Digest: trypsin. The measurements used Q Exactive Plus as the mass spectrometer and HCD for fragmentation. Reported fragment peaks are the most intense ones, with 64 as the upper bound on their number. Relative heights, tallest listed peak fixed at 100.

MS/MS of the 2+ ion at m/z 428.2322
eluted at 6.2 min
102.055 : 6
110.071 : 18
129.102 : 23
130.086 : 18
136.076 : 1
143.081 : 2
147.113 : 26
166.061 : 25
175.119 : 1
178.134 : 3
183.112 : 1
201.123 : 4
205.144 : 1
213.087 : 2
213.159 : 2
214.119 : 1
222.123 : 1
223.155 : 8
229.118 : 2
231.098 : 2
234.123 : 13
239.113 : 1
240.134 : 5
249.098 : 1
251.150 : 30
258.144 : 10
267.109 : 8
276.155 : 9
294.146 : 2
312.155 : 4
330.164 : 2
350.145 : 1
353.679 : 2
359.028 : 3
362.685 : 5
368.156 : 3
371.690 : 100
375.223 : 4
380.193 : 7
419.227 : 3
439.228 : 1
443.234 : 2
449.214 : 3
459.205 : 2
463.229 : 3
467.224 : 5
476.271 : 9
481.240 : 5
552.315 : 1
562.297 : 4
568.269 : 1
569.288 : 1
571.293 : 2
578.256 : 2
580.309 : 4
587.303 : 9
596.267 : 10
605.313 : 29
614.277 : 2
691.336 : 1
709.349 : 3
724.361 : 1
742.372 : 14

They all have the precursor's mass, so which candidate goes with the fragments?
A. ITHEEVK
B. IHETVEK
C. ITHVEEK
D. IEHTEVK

Option: B; peptide: IHETVEK. b and y ions with a match: 6 for A, 12 for B, 6 for C and 8 for D.

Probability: 0.99
Fragment matches:
- 147.113: y1
- 276.155: y2
- 375.223: y3
- 476.271: y4
- 605.313: y5
- 742.372: y6
- 371.690: y6^2+
- 251.150: b2
- 380.193: b3
- 481.240: b4
- 580.309: b5
- 709.349: b6
- 129.102: y1-H2O
- 130.086: y1-NH3
- 258.144: y2-H2O
- 587.303: y5-H2O
- 724.361: y6-H2O
- 362.685: y6-H2O^2+
- 463.229: b4-H2O
- 562.297: b5-H2O
- 691.336: b6-H2O
- 223.155: a2
- 552.315: a5
- 419.227: prec-H2O^2+
- 183.112: internal TV-H2O
- 201.123: internal TV
- 213.087: internal ET-H2O
- 229.118: internal VE
- 231.098: internal ET
- 239.113: internal HE-CO
- 249.098: internal HE-H2O
- 267.109: internal HE
- 312.155: internal ETV-H2O
- 330.164: internal ETV
- 350.145: internal HET-H2O
- 368.156: internal HET
- 459.205: internal ETVE
- 467.224: internal HETV
- 102.055: imm E
- 110.071: imm H